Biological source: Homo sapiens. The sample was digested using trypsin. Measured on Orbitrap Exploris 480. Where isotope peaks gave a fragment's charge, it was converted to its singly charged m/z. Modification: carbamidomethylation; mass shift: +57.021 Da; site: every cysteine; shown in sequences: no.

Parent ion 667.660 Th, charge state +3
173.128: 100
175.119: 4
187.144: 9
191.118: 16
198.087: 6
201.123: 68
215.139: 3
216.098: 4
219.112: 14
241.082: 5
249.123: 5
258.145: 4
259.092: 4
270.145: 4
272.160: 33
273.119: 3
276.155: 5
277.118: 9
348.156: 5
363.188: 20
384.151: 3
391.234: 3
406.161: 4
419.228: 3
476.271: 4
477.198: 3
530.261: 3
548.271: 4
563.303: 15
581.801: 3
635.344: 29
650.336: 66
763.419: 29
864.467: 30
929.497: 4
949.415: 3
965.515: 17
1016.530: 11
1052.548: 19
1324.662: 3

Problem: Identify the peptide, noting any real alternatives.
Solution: SLAFEEGSQSTTISSLSEK (prob. 0.99)

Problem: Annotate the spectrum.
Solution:
ion	m/z
y(2)	276.155
y(3)	363.188
y(4)	476.271
y(5)	563.303
y(6)	650.336
y(7)	763.419
y(8)	864.467
y(9)	965.515
y(10)	1052.548
y(13)	1324.662
b(2)	201.123
b(3)	272.160
b(4)	419.228
b(5)	548.271
y(2)-H2O	258.145
y(11)-H2O++	581.801
b(5)-H2O	530.261
a(2)	173.128
a(4)	391.234
internal TI-CO	187.144
internal AF-CO	191.118
internal SQ-H2O	198.087
internal TI	215.139
internal SQ	216.098
internal AF	219.112
internal EE-H2O	241.082
internal FE-CO	249.123
internal EE	259.092
internal GSQ	273.119
internal FE	277.118
internal AFE	348.156
internal FEE	406.161
internal AFEE	477.198

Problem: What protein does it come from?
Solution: Serine-protein kinase ATM (ATM, Q13315), residues 1974 to 1992.

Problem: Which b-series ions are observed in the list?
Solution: b2, b3, b4 and b5.

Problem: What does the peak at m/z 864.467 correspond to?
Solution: Identity of m/z 864.467: y(8) - the last 8 residues (TISSLSEK), charge 1+.